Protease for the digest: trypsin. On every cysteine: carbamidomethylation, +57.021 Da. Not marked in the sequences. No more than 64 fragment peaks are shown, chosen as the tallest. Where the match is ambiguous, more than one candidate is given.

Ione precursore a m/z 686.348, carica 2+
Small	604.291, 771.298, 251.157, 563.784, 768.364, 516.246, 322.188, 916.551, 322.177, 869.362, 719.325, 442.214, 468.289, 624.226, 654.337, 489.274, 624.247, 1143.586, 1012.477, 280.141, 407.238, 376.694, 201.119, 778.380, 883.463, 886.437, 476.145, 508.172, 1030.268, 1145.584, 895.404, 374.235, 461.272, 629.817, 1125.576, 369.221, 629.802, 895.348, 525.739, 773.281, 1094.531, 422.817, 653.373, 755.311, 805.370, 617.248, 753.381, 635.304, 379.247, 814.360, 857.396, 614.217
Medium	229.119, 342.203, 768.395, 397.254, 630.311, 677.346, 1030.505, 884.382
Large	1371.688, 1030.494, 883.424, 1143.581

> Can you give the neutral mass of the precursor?
1370.681 Da, obtained as 2 × (m/z − 1.00728).

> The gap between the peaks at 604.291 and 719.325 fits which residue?
A gap of 115.034 fits aspartate (D), residue mass 115.027.

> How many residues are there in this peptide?
A total of 12 residues.

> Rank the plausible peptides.
LDIFDDNAAHLK
How sure: 99%

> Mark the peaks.
1371.688 precursor | 1030.494 y9 | 883.424 y8 | 1143.581 y10 | 229.119 b2 | 342.203 b3 | 768.395 y7 | 397.254 y3 | 677.346 precursor-H2O²⁺ | 604.291 b5 | 563.784 y10-NH3²⁺ | 322.188 int(AHL) | 719.325 b6 | 442.214 y8²⁺ | 468.289 y4 | 489.274 b4 | 1012.477 y9-H2O | 280.141 int(AAH) | 461.272 a4 | 1125.576 y10-H2O | 629.802 y11²⁺ | 653.373 y6 | 379.247 y3-H2O

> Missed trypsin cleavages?
No.

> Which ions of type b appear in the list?
b2, b3, b4, b5 and b6.